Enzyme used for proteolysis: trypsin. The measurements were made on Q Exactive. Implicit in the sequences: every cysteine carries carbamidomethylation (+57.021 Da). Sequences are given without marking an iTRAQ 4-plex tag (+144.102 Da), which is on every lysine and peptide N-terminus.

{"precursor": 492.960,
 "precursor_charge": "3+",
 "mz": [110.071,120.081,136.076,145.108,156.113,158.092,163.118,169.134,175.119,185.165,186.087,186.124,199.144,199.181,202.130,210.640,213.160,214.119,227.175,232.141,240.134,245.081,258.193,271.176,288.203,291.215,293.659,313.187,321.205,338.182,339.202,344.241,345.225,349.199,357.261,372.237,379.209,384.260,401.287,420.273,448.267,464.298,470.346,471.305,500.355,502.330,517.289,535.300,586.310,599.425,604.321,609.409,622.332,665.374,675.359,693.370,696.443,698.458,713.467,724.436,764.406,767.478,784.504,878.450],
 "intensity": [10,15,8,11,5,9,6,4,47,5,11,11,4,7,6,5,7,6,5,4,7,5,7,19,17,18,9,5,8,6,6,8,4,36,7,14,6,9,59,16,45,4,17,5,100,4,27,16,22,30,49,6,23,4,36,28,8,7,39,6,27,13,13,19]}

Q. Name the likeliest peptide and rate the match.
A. GFVSSAANVVLLR (firm)

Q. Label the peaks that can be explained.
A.
* 120.081 = imm. F
* 145.108 = whole tag
* 158.092 = y1-NH3
* 175.119 = y1
* 185.165 = internal-VL-CO
* 186.087 = internal-AN
* 186.124 = internal-NV-CO
* 199.144 = internal-VV
* 199.181 = internal-LL-CO
* 202.130 = b1
* 213.160 = internal-VL
* 214.119 = internal-NV
* 227.175 = internal-LL
* 271.176 = y2-NH3
* 288.203 = y2
* 313.187 = internal-NVV
* 321.205 = a2
* 349.199 = b2
* 384.260 = y3-NH3
* 401.287 = y3
* 420.273 = a3
* 448.267 = b3
* 500.355 = y4
* 517.289 = b4-H2O
* 535.300 = b4
* 599.425 = y5
* 604.321 = b5-H2O
* 622.332 = b5
* 665.374 = a6
* 675.359 = b6-H2O
* 693.370 = b6
* 696.443 = y6-NH3
* 713.467 = y6
* 764.406 = b7
* 767.478 = y7-NH3
* 784.504 = y7
* 878.450 = b8

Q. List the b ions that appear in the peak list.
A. b1, b2, b3, b4, b5, b6, b7 and b8.

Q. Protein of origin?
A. Ciliogenesis-associated TTC17-interacting protein (Catip, B9EKE5), residues 157 to 169.

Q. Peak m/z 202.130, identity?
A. m/z 202.130 corresponds to b1, i.e. the first residue (G), charge 1+.

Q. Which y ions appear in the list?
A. y1, y2, y3, y4, y5, y6 and y7.